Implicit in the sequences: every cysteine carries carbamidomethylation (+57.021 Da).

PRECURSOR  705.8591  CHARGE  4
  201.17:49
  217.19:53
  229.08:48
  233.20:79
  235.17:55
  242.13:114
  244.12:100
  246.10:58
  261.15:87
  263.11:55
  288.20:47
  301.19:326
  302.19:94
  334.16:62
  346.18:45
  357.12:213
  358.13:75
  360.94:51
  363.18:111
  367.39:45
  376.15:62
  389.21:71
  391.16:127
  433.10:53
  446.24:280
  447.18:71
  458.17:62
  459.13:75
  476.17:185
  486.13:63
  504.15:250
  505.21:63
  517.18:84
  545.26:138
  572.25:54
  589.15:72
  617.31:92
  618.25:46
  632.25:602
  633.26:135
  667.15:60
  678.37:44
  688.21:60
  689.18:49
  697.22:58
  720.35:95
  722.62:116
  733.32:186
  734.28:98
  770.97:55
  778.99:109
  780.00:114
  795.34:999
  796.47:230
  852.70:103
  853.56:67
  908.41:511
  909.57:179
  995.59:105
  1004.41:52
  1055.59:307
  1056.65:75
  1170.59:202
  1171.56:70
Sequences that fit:
  MNSLSLPHRYPFLFIDGVTDSEPGK, 99%
Modified residues: none | Formula: C128H194N32O38S | Calculated monoisotopic mass: 2819.3953 Da | Matched intensity: 28% | Bond coverage: 10 of 24 | Precursor neutral mass: 2819.407 Da | Residues the ladder does not order: M1-N2, S3-L4, S5-F12, D16-V18, S21-E22, P23-K25
Fragment assignments: 301.19 y3 | 517.18 y5 | 632.25 y6 | 733.32 y7 | 367.39 y7++ | 1004.41 y10 | 246.10 b2 | 446.24 b4 | 722.62 b12++ | 778.99 b13++ | 852.70 b14++ | 229.08 b2-NH3 | 447.18 b4 M+1 | 633.26 y6 M+1 | 734.28 y7 M+1

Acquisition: The sample was taken from Bacillus subtilis subsp. subtilis NCIB 3610 = ATCC 6051 = DSM 10. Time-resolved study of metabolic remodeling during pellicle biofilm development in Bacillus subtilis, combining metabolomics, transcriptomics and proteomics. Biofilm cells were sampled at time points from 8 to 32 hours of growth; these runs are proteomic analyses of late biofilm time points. Conditions of this sample: strain: NCIB 3610; material: pellicle biofilm cells; time: 28 h. Proteins were digested with trypsin. Method used for fragmentation: HCD. MS2 resolution: low (0.5 m/z tolerance).